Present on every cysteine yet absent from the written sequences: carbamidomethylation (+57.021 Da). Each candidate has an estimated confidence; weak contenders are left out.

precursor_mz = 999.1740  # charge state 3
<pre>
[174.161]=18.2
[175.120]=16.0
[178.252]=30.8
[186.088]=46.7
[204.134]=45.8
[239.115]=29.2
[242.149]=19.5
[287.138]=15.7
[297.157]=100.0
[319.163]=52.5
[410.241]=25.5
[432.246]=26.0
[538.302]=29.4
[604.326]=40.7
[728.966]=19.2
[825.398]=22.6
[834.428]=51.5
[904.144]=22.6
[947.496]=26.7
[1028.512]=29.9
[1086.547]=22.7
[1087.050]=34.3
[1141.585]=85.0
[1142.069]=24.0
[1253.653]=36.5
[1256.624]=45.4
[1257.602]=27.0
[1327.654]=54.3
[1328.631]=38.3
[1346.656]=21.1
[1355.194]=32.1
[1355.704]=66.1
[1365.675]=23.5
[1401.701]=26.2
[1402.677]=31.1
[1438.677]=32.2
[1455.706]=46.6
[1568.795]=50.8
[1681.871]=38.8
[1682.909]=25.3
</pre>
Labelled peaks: {"186.09": "b2", "204.13": "y2", "242.15": "int(QL)", "287.14": "b3", "297.16": "int(PAQ)", "319.16": "y3", "410.24": "int(PAQL)", "432.25": "y4", "538.30": "int(PAQLQ)", "604.33": "y6", "834.43": "y8", "947.50": "y9", "1086.55": "y20(2+)", "1087.05": "y20(2+) isotope", "1141.59": "y11", "1142.07": "y21-17(2+)", "1256.62": "y12", "1327.65": "y13", "1355.19": "y25(2+)", "1355.70": "y25(2+) isotope", "1438.68": "y14-17", "1455.71": "y14", "1568.80": "y15", "1681.87": "y16"}
Peptide: NATPAQLQSFQQLIQAN(deam)GHLTETALDGK
P(correct): 98%
Other contenders: -
Molecular formula: C129H207N37O45; Precursor mass error: -1.5 ppm; Explained intensity: 71%; Bond coverage: 15 of 27; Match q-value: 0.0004; Source protein: SXP/RAL-2 family protein Ani s 5-like cation-binding domain-containing protein (srlf-1, Q17698); Organism: Caenorhabditis elegans; Observed mass: 2994.500 Da

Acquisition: Derived from Caenorhabditis elegans. The sample: material: whole body; genotype: wild type; treatment: Escherichia coli OP50 (control); time: 12 h post L4 (young adult); medium: peptone-free medium plates. The peptides result from digestion with trypsin. How were the spectra acquired? On Orbitrap Fusion Lumos, using HCD.